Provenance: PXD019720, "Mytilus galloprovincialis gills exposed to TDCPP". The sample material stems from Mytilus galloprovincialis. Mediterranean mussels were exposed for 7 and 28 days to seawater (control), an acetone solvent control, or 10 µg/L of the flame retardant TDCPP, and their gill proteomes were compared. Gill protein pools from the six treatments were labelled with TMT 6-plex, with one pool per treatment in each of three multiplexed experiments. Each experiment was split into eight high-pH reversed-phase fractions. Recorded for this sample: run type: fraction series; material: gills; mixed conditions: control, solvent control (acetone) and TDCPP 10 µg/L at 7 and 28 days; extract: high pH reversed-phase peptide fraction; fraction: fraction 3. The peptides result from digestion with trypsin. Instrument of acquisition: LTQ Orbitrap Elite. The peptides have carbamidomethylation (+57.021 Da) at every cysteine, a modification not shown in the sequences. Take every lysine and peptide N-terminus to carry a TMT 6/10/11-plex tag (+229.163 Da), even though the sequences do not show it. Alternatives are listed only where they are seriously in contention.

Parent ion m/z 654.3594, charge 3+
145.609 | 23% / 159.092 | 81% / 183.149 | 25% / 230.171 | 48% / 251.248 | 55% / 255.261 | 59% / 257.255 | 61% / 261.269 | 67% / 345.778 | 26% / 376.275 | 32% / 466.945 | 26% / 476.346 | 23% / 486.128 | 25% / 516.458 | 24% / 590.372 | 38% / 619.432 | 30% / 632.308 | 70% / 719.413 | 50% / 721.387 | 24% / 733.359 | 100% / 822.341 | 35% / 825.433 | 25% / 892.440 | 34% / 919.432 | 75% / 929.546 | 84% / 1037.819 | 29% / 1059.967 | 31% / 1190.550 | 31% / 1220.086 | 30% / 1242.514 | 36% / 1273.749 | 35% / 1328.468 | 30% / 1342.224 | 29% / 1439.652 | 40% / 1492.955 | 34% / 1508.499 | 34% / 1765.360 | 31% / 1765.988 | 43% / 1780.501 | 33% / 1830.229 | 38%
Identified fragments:
* 376.275 = y1 +K
* 590.372 = y3 +DV
* 719.413 = y4 +E
* 929.546 = y6 +PL
* 632.308 = b4
* 733.359 = b5 +T
* 919.432 = b6 +W
* 159.092 = immonium W
* 230.171 = whole tag
Call: GTEDTWLPLEDVK
Assignment confidence: firm
PTMs: only the fixed ones; Molecular formula: C83[13C]8H143N17[15N]2O28; Theoretical neutral mass: 1960.0559 Da; Precursor mass error: +0.2 ppm; Intensity explained: 35%; Bond coverage: 7 of 12; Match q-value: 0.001; Residues the ladder does not order: G1-D4, P8-L9, D11-V12